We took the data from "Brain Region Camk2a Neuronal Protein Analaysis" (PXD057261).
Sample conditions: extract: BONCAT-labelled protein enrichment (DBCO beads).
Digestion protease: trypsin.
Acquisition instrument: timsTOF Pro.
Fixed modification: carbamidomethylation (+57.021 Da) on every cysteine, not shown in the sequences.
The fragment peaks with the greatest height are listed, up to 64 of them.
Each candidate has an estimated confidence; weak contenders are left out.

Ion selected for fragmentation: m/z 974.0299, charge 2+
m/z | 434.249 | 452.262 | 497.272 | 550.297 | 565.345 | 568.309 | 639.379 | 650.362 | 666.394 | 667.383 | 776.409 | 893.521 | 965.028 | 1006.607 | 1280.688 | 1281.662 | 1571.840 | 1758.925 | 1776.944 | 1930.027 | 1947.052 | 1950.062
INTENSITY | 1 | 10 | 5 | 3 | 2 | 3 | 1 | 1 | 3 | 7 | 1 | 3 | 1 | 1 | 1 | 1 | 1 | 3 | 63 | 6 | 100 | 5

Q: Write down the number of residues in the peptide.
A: A total of 18 residues.

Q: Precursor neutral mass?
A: In daltons, 1946.045, from (m/z − 1.00728) × 2.

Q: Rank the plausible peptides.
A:
1. GLPQTAVCNLNITLPAHK (prob. 99%)

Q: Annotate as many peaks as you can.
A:
434.249	y4-H2O
452.262	y4
497.272	b5
550.297	b6-H2O
565.345	y5
568.309	b6
639.379	a7
666.394	y6
667.383	b7
893.521	y8
965.028	prec-H2O++
1006.607	y9
1280.688	y11
1281.662	b12
1758.925	y16-H2O
1776.944	y16
1947.052	prec

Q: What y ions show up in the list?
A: y4, y5, y6, y8, y9, y11 and y16.

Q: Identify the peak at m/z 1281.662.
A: Peak at m/z 1281.662, assigned b12: the first 12 residues (GLPQTAVCNLNI), charge 1+.

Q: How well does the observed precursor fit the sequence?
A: Calculated m/z 974.0277 implies an error of +2.3 ppm.